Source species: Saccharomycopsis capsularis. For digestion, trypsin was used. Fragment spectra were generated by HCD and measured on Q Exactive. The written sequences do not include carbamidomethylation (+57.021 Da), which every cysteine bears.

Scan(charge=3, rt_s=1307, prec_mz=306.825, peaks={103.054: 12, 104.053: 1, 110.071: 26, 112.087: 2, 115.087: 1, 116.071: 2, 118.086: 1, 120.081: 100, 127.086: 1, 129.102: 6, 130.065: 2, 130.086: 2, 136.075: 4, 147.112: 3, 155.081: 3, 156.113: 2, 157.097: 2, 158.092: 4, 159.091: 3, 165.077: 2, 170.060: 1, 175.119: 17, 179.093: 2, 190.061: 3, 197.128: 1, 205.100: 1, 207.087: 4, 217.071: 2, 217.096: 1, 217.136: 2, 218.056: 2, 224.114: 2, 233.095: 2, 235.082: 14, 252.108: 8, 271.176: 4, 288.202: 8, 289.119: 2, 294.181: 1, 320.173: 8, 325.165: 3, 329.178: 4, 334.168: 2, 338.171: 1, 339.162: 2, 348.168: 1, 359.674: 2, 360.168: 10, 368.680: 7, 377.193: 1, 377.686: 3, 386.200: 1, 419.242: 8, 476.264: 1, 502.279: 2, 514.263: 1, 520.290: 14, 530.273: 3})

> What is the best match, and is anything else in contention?
FNHTMIR
Probability: 0.99

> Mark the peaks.
120.081 (immonium F), 110.071 (immonium H), 175.119 (y1), 520.290 (y4), 252.108 (int. NH), 288.202 (y2), 419.242 (y3), 320.173 (y5-H2O++), 158.092 (y1-NH3), 329.178 (y5++), 271.176 (y2-NH3), 377.686 (y6-NH3++), 224.114 (int. NH-CO), 112.087 (immonium R-NH3), 233.095 (int. TM), 502.279 (y4-H2O), 205.100 (int. TM-CO), 386.200 (y6++), 377.193 (y6-H2O++), 104.053 (immonium M)

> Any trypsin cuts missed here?
The peptide contains none.

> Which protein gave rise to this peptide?
Lactoylglutathione lyase (DASC09_017040, A0AAV5QIX8, Saccharomycopsis crataegensis), residues 168 to 174.

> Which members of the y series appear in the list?
y1, y2, y3, y4, y5 and y6.

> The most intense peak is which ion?
m/z 120.081 is assigned as immonium F, that is, the immonium ion of phenylalanine.